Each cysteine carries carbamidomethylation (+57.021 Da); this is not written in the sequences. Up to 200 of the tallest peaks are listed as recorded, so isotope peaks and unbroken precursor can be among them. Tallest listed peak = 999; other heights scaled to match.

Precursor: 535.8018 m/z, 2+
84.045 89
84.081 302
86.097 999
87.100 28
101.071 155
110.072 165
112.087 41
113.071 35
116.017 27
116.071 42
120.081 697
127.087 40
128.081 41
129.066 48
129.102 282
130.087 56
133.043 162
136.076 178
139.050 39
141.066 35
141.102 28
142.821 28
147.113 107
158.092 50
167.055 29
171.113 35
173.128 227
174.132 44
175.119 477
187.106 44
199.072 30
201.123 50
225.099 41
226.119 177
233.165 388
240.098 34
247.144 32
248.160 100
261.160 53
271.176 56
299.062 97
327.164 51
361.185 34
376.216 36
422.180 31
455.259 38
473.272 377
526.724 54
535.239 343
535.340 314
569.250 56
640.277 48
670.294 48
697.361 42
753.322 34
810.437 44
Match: LFLSHPQTK
Confidence in the match: confident
Competing matches: none found
Calculated mass: 1069.5920 Da
Mass error: -2.8 ppm
Bonds covered: 6 of 8
Protein's organism: Homo sapiens
Stretches of unproven order: L1-F2, S4-H5
What each peak is: [(84.045, "imm. Q-NH3"), (84.081, "imm. K-NH3"), (86.097, "imm. L/I"), (87.100, "imm. L/I 13C"), (101.071, "imm. Q"), (110.072, "imm. H"), (120.081, "imm. F"), (129.102, "y1-H2O"), (130.087, "y1-NH3"), (147.113, "y1"), (173.128, "int. LS-CO"), (174.132, "int. LS-CO 13C"), (201.123, "int. LS"), (225.099, "int. SH"), (226.119, "int. PQ"), (233.165, "a2"), (248.160, "y2"), (261.160, "b2"), (327.164, "int. PQT"), (376.216, "y3"), (455.259, "y4-H2O"), (473.272, "y4"), (697.361, "y6"), (810.437, "y7")]

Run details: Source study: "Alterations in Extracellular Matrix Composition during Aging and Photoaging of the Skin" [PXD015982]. Derived from Homo sapiens. Digestion was done with trypsin. Analysis was carried out on LTQ Orbitrap Velos.